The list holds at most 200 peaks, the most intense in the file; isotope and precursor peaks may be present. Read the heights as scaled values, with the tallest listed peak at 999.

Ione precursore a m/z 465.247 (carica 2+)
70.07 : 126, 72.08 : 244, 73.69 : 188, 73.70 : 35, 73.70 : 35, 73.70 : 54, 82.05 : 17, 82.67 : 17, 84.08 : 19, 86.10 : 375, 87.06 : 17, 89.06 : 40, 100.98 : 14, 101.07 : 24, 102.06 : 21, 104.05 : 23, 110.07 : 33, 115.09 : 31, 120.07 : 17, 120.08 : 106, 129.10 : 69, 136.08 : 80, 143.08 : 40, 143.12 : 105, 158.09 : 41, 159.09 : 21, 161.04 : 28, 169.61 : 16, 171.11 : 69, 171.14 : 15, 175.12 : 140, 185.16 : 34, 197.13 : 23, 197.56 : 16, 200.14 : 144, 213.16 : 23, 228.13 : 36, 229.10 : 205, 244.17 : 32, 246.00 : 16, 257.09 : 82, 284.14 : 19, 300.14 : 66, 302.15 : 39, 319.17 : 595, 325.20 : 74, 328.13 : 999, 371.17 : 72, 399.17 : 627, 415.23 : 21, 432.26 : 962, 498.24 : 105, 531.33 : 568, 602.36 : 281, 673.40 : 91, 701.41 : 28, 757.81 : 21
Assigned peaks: 72.08 -> Imm-V, 86.10 -> Imm-L/I, 115.09 -> int(AA-CO), 143.08 -> int(AA), 143.12 -> int(AV-CO), 158.09 -> y1-NH3, 171.11 -> int(AV), 175.12 -> y1, 185.16 -> int(VL-CO), 213.16 -> int(VL), 229.10 -> a2, 257.09 -> b2, 300.14 -> a3, 302.15 -> y3-NH3, 319.17 -> y3, 328.13 -> b3, 371.17 -> a4, 399.17 -> b4, 415.23 -> y4-NH3, 432.26 -> y4, 498.24 -> b5, 531.33 -> y5, 602.36 -> y6, 673.40 -> y7
Peptide: C[Pyro-carbamidomethyl]LAAVLGSR (75%); none of these (25%)
Precursor neutral mass: 928.479 Da

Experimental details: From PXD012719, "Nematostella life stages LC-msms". Species of origin: Nematostella vectensis. The peptides come from proteins digested with trypsin. Recorded on Q Exactive. Note that fragments of known charge are reported as if singly charged.